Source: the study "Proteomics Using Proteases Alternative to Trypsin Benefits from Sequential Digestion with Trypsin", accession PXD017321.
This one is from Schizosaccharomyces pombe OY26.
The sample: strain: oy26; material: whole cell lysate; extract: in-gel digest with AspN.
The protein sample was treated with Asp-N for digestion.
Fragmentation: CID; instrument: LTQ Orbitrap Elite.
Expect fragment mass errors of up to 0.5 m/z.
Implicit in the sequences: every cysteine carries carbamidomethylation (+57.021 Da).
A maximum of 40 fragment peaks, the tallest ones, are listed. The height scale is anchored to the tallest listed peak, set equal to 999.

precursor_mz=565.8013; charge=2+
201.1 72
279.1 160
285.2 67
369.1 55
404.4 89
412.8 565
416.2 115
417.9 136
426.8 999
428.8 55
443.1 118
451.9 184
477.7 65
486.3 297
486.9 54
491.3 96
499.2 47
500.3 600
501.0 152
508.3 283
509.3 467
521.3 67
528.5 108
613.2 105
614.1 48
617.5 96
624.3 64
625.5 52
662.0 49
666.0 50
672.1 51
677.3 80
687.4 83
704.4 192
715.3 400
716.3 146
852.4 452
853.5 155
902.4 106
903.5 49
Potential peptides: {"DLSSRGVHFL": "secure, 99%"}
Modified residues: none | Formula: C50H79N15O15 | Theoretical neutral mass: 1129.5880 Da | Precursor error: +0.0 ppm | Explained intensity: 54% | Protein: Putative aryl-alcohol dehydrogenase C977.14c (SPAC977.14c, Q9P7U2) | Protein's organism: Schizosaccharomyces pombe | Observed mass: 1129.588 Da | Order not fixed by the main ion series: S3-V7
Annotated peaks: 201.1 (a2), 279.1 (y2), 416.2 (y3), 426.8 (b8(2+)), 451.9 (y8(2+)), 500.3 (b9(2+)), 508.3 (y9(2+)), 687.4 (a7), 715.3 (b7), 716.3 (b7 M+1), 852.4 (b8), 853.5 (b8 M+1), 902.4 (y8), 903.5 (y8 M+1)